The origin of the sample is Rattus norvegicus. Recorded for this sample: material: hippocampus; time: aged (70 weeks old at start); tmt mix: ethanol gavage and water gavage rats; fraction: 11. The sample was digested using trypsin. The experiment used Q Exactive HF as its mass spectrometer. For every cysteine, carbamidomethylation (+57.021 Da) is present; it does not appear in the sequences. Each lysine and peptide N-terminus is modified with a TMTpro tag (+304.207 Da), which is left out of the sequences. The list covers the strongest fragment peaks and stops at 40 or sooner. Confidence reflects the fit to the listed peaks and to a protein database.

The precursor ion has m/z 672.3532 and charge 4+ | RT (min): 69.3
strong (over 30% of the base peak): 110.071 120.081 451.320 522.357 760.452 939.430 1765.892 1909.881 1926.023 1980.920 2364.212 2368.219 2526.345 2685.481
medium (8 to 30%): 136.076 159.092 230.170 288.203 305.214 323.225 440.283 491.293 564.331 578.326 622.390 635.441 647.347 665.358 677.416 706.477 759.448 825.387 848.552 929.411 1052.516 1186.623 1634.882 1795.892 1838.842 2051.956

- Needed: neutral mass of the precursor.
  The expression (m/z − 1.00728) × 4 evaluates to 2685.384 Da.

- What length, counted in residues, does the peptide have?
  Peptide length = 19 residues.

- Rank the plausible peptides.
  WSSCNIFSTQDHAAAAIAK
Match probability: 0.99

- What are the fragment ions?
  110.071: imm(H) | 120.081: imm(F) | 159.092: imm(W) | 305.214: cleaved tag | 451.320: y1 | 491.293: b1 | 522.357: y2 | 578.326: b2 | 635.441: y3 | 647.347: b3-H2O | 665.358: b3 | 706.477: y4 | 825.387: b4 | 848.552: y6 | 939.430: b5 | 1052.516: b6 | 1634.882: y13 | 1838.842: b13 | 1909.881: b14 | 1980.920: b15 | 2051.956: b16

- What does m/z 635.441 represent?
  Assignment for m/z 635.441: y3, i.e. the last 3 residues (IAK), charge 1+.

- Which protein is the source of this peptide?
  Adenosylhomocysteinase (Ahcy, P10760), residues 76 to 94.

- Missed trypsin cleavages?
  No missed sites.